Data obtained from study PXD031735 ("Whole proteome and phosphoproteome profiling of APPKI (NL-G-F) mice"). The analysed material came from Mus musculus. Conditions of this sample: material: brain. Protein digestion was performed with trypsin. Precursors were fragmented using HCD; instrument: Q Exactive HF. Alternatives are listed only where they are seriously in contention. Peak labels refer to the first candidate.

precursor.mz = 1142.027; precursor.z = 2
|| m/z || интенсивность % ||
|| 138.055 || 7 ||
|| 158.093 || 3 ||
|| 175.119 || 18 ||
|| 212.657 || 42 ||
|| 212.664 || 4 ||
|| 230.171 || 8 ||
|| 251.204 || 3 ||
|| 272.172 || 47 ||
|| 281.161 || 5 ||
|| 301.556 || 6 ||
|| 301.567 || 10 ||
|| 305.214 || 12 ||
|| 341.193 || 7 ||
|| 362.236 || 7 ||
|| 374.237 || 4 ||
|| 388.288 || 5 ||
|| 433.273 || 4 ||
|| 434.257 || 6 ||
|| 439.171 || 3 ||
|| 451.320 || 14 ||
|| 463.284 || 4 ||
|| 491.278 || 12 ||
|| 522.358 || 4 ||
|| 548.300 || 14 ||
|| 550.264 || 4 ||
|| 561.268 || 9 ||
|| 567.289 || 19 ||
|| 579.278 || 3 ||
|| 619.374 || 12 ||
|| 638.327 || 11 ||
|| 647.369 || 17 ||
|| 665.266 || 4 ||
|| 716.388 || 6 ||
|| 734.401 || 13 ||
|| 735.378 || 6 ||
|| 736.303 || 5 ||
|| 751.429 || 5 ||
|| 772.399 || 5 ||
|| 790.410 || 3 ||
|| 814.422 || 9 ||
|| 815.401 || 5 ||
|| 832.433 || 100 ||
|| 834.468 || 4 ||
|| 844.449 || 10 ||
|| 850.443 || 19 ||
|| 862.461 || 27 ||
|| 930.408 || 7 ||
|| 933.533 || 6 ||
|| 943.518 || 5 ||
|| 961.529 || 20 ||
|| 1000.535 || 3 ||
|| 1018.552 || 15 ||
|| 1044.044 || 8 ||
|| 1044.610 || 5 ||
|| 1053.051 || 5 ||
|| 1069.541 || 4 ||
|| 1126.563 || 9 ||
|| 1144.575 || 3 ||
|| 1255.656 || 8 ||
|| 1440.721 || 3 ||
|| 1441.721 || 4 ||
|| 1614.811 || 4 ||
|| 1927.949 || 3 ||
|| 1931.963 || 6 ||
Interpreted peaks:
  158.093 y1-NH3
  175.119 y1
  272.172 y2
  305.214 tag ion
  341.193 y3-H3PO4
  362.236 b1
  439.171 y3
  463.284 a2
  491.278 b2
  548.300 b3
  567.289 y5-H3PO4
  619.374 a4
  638.327 y6-H3PO4
  647.369 b4
  665.266 y5
  716.388 b5-H2O
  734.401 b5
  735.378 y7-H3PO4
  736.303 y6
  832.433 y8-H3PO4
  834.468 a6
  844.449 b6-H2O
  862.461 b6
  930.408 y8
  933.533 a7
  943.518 b7-H2O
  961.529 b7
  1000.535 b8-H2O
  1018.552 b8
  1255.656 b11-H3PO4
Leading candidate: [TMTpro]-GEGVSQVGPGT[Phospho]PPAPES[Phospho]PR - very high, 99%
Formula: C85[13C]7H150N24[15N]2O37P2; Theoretical neutral mass: 2282.0306 Da; Intensity explained: 64%; Protein: 182 kDa tankyrase-1-binding protein (Tnks1bp1, P58871); Residues: 523-541; Observed mass: 2282.039 Da; Stretches of unproven order: P9-T11, P15-E16